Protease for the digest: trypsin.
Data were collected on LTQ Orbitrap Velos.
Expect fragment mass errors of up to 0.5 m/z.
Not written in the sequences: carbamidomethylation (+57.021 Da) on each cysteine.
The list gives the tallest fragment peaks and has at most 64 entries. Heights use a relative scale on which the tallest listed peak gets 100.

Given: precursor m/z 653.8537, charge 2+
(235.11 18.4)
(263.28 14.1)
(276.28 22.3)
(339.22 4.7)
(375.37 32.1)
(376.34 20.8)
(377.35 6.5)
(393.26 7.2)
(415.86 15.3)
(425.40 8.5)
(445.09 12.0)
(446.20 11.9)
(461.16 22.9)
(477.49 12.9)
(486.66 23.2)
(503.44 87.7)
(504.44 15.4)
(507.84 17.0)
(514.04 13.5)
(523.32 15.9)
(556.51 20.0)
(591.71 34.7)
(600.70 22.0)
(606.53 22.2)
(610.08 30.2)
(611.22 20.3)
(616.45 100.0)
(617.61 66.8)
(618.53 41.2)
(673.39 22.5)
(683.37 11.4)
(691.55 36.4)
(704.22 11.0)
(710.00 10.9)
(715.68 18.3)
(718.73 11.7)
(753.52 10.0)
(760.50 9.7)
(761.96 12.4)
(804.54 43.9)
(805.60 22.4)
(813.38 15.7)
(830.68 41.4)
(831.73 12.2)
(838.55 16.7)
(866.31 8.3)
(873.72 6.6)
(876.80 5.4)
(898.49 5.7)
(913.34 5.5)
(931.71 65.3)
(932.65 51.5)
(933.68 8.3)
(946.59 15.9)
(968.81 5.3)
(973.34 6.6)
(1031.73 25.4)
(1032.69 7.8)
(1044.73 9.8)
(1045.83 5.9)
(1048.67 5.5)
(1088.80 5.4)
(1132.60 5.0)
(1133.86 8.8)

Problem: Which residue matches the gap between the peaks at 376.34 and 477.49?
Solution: The spacing of 101.15 matches threonine (T), whose residue mass is 101.05.

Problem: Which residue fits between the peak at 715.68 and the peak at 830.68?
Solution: Peak-to-peak difference 115.00; matches aspartate (D), residue mass 115.03.

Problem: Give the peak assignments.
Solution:
  263.28 b2
  276.28 y2
  375.37 y3
  376.34 b3
  377.35 b3 13C
  415.86 y7++
  477.49 b4
  503.44 y4
  504.44 y4 13C
  616.45 y5
  673.39 b6-H2O
  691.55 b6
  715.68 y6
  804.54 b7
  805.60 b7 13C
  830.68 y7
  831.73 y7 13C
  931.71 y8
  1031.73 b9
  1032.69 b9 13C
  1044.73 y9
  1045.83 y9 13C
  1132.60 b10

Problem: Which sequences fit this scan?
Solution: DFLTDVLQVTR
Estimated probability: 0.99

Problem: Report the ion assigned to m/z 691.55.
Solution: Peak at m/z 691.55, assigned b6: the first 6 residues (DFLTDV), charge 1+.